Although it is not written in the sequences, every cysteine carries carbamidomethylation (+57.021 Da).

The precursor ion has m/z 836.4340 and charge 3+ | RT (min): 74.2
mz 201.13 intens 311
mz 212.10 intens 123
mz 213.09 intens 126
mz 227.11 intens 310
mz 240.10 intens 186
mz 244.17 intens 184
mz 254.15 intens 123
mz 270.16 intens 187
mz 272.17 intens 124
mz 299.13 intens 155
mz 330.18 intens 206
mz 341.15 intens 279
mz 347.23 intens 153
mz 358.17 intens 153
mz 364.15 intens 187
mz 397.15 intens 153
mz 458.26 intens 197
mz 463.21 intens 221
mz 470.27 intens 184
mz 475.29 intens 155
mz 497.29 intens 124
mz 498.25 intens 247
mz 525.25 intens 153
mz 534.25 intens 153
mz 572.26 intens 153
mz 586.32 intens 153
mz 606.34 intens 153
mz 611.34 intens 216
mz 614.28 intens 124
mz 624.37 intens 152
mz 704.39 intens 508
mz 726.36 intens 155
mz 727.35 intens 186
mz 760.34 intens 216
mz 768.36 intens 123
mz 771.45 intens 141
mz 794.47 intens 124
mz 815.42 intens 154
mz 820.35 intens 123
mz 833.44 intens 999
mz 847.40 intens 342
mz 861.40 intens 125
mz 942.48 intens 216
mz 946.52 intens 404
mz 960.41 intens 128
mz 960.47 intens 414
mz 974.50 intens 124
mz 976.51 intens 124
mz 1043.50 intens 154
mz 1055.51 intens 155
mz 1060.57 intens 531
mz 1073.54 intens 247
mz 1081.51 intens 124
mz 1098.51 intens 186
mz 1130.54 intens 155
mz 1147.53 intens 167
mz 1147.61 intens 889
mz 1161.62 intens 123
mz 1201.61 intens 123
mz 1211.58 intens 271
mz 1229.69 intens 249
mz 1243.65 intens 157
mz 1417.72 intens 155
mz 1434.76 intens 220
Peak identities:
833.44 y7
1147.61 y10
1060.57 y9
704.39 y6
960.47 b9
946.52 y8
847.40 b8
201.13 b2
498.25 internal-PETGL
1073.54 b10
1434.76 y13
611.34 internal-PETGLL
330.18 b3-H2O
458.26 y4-NH3
364.15 internal-TFD
1243.65 y11-NH3
475.29 y4
1417.72 y13-NH3
815.42 y7-H2O
347.23 y3
358.17 internal-TQQ
586.32 y5-NH3
974.50 y18^2
Ranking:
1) VTFDPETGLLSSLSNLETQQTVK (confident)
Chemical formula: C109H179N27O40; Monoisotopic mass: 2506.2803 Da; Share of listed intensity explained: 51%; Cleavages seen: 12 of 22; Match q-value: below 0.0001; Precursor neutral mass: 2506.280 Da; Order not shown by the fragments: V1-T2, F3-P5, E6-G8, S11-L13, T18-Q19, T21-K23

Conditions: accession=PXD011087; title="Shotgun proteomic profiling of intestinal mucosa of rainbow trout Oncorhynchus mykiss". The sample analysed here came from Oncorhynchus mykiss. Protein cleavage by trypsin. The instrument used was TripleTOF 5600.